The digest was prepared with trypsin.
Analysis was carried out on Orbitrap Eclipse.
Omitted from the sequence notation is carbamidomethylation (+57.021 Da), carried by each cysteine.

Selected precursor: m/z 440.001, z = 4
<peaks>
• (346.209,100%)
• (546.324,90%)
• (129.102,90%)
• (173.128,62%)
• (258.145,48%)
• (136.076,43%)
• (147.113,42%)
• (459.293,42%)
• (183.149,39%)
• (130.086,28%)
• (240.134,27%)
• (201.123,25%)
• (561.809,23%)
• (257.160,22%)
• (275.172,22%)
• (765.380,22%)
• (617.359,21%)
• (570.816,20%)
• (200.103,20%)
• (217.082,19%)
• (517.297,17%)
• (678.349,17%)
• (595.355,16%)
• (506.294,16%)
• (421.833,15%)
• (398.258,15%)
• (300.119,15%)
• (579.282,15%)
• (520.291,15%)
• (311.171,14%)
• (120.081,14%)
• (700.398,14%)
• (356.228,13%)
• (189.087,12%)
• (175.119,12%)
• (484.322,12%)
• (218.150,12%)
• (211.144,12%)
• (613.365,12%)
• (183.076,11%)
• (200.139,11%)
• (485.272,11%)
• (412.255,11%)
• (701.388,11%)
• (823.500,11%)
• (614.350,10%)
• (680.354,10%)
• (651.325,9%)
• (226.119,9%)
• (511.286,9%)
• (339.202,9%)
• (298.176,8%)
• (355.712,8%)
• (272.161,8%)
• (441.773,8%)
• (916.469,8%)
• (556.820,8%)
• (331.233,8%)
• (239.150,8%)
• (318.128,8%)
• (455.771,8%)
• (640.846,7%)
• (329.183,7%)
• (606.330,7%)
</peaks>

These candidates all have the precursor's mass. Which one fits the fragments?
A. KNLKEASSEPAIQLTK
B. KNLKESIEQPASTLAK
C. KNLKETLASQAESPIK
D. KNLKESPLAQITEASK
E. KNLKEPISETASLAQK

Candidate E, KNLKEPISETASLAQK. Matched b and y ions: 5 for A, 8 for B, 5 for C, 7 for D and 17 for E.

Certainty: 0.99
Peak assignments:
* 129.10 = y1-H2O+
* 130.09 = y1-NH3+
* 147.11 = y1+
* 173.13 = internal IS-CO
* 183.15 = internal PI-CO
* 189.09 = internal SE-CO
* 200.10 = internal AQ
* 201.12 = internal IS
* 211.14 = internal PI
* 217.08 = internal SE
* 226.12 = b2-NH3+
* 257.16 = y2-H2O+
* 258.15 = y2-NH3+
* 272.16 = internal ASL
* 275.17 = y2+
* 298.18 = internal PIS
* 300.12 = internal SET-H2O
* 318.13 = internal SET
* 329.18 = y3-NH3+
* 339.20 = b3-NH3+
* 346.21 = y3+
* 355.71 = b6++
* 356.23 = b3+
* 412.26 = b7++
* 455.77 = b8++
* 459.29 = y4+
* 484.32 = b4+
* 485.27 = internal NLKE
* 511.29 = b9-H2O++
* 520.29 = b9++
* 546.32 = y5+
* 561.81 = b10-H2O++
* 570.82 = b10++
* 595.36 = b5-H2O+
* 606.33 = b11++
* 613.37 = b5+
* 617.36 = y6+
* 640.85 = b12-H2O++
* 700.40 = y7-H2O+
* 701.39 = y13++
* 823.50 = b7+
* 916.47 = y9-H2O+